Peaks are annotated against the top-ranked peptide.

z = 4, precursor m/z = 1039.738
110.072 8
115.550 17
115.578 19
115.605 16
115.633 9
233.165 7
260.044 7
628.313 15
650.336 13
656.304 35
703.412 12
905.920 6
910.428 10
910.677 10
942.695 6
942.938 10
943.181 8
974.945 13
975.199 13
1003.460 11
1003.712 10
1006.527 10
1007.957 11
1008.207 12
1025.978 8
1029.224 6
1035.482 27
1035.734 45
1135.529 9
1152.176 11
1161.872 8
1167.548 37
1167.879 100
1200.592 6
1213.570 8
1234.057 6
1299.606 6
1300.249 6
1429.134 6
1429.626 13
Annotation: 703.412: y6, 1006.527: y9 +STD, 1200.592: y11 +GH, 650.336: y12++ +V, 1167.548: y33+++, 656.304: b5, 1025.978: b19++, 1429.134: b26++, 233.165: a2, 628.313: a5, 1035.482: parent-NH3++++, 110.072: imm. H, 1035.734: parent-NH3++++ 13C, 1167.879: y33+++ 13C, 1429.626: b26++ 13C
Call: FLEEHPGGEEVLREQAGGDATENFEDVGHSTDARELSK - uncertain, 60%; or other - uncertain, 40%

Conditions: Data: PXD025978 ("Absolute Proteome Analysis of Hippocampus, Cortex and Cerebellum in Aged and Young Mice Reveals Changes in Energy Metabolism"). Species sampled: Mus musculus. Digestion enzyme: trypsin. Fragment spectra were generated by HCD and measured on Q Exactive HF.